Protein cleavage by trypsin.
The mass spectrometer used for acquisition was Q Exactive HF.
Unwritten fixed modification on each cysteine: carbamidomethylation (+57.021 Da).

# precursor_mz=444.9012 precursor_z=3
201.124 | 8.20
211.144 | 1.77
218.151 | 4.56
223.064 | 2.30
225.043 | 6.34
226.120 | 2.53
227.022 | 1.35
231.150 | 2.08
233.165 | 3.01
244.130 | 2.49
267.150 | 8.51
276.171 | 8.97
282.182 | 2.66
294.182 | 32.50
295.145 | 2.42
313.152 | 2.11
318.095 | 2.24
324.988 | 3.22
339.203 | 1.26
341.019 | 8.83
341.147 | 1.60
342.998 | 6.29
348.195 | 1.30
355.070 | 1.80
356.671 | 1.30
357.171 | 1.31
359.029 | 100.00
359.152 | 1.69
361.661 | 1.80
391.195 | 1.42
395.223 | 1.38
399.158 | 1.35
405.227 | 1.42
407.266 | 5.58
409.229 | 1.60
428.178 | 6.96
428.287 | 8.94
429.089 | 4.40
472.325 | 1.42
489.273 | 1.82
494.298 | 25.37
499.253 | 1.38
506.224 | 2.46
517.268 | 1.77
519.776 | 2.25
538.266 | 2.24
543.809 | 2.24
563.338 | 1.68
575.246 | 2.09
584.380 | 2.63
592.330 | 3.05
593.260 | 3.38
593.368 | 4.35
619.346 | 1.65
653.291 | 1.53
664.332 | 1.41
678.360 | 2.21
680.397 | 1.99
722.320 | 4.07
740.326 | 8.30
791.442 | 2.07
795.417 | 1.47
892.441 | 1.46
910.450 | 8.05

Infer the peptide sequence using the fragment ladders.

The uncharged mass of the precursor at m/z 444.9012 (3+) is 1331.682 Da.

y series, read from the C-terminus, starting from water plus a proton (19.018):
y2 294.182: +275.164 = maybe F + K; order not shown
y3 407.266: +113.084 = L/I
y4 494.298: +87.032 = S
y5 593.368: +99.070 = V
y6 680.397: +87.029 = S
y7 795.417: +115.020 = D
y8 910.450: +115.033 = D
MH+ - last y ion: 422.24 = an unassigned stretch

Here is the b series, read from the N-terminus and starting from a proton (1.007):
b2 295.145: +294.138 = a mass that would fit F + F
b4 538.266: +243.121 = maybe D + K, or R + S; order not shown
b5 653.291: +115.025 = D
b6 740.326: +87.035 = S

The complement of y 910.450 lies 128.10 from b 295.145: K

The steps fix [294.138 Da]KDDSVSL[275.164 Da], where a mass stands for residues that they leave open. L is written for L/I.

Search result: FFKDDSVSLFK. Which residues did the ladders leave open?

294.138 Da is FF, whose residues add up to 294.137.
275.164 Da is FK, whose residues add up to 275.163.
The peptide's calculated mass is 1331.676 Da.

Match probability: 99%
Identified fragments:
* 267.15 = a2
* 276.17 = y2-H2O
* 294.18 = y2
* 295.15 = b2
* 318.10 = internal DDS
* 348.20 = internal SLF
* 361.66 = b6-H2O++
* 391.20 = internal FKD
* 405.23 = b3-H2O
* 407.27 = y3
* 494.30 = y4
* 506.22 = internal FKDD
* 519.78 = y9++
* 538.27 = b4
* 593.37 = y5
* 653.29 = b5
* 680.40 = y6
* 722.32 = b6-H2O
* 740.33 = b6
* 795.42 = y7
* 892.44 = y8-H2O
* 910.45 = y8